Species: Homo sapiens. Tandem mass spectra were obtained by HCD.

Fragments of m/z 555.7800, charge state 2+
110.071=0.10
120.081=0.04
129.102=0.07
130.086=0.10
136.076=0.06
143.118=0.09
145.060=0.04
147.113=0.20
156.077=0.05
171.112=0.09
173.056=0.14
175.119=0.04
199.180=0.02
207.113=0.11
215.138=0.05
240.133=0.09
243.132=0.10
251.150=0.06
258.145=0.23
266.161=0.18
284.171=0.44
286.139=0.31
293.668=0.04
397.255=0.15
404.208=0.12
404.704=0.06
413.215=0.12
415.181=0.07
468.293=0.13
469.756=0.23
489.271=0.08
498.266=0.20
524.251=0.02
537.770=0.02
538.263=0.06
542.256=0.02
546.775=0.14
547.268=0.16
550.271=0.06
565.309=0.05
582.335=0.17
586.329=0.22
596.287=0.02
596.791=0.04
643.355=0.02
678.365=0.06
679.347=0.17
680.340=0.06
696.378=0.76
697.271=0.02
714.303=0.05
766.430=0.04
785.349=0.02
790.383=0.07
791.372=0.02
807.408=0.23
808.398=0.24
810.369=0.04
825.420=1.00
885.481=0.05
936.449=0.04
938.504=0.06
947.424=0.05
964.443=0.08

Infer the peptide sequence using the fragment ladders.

Precursor at m/z 555.7800 and 2+, hence neutral mass 1109.545 Da.

The y-ion series, read from the C-terminus, with a start of 19.018 (water plus a proton):
y1 147.113: +128.095 = K
y2 284.171: +137.058 = H
y3 397.255: +113.084 = L/I
y4 468.293: +71.038 = A
y5 582.335: +114.042 = N
y6 696.378: +114.043 = N
y7 825.420: +129.042 = E
y8 938.504: +113.084 = L/I
MH+ minus the last y ion: 172.05 = a gap, perhaps D + G

b series (read from the N-terminus; start 1.007, a proton):
b2 173.056: +172.049 = a gap, perhaps D + G
b3 286.139: +113.083 = L/I
b4 415.181: +129.042 = E
b ion 714.303: +299.122 = an open gap
b ion 964.443: +250.140 = a gap, perhaps H + L/I
From the last b ion to the whole peptide (MH+ - H2O): 128.10 = K

These steps get as far as {172.049}LENNALHK, leaving the gaps open. L = Leu or Ile.

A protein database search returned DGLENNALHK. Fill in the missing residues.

172.049: DG, 172.048 by calculation
The peptide's calculated mass is 1109.547 Da.

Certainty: confident, 99%
Explained peaks:
110.071	H immonium
129.102	y1-H2O+
130.086	y1-NH3+
143.118	internal-GL-CO
145.060	a2+
147.113	y1+
171.112	internal-GL
173.056	b2+
215.138	internal-LE-CO
243.132	internal-LE
251.150	internal-LH
258.145	a3+
266.161	y2-H2O+
284.171	y2+
286.139	b3+
397.255	y3+
404.208	y7-H2O++
404.704	y7-NH3++
413.215	y7++
415.181	b4+
468.293	y4+
469.756	y8++
498.266	y9++
546.775	prec-H2O++
547.268	prec-NH3++
565.309	y5-NH3+
582.335	y5+
679.347	y6-NH3+
696.378	y6+
697.271	b7-NH3+
714.303	b7+
807.408	y7-H2O+
808.398	y7-NH3+
810.369	b8-NH3+
825.420	y7+
936.449	a9+
938.504	y8+
947.424	b9-NH3+
964.443	b9+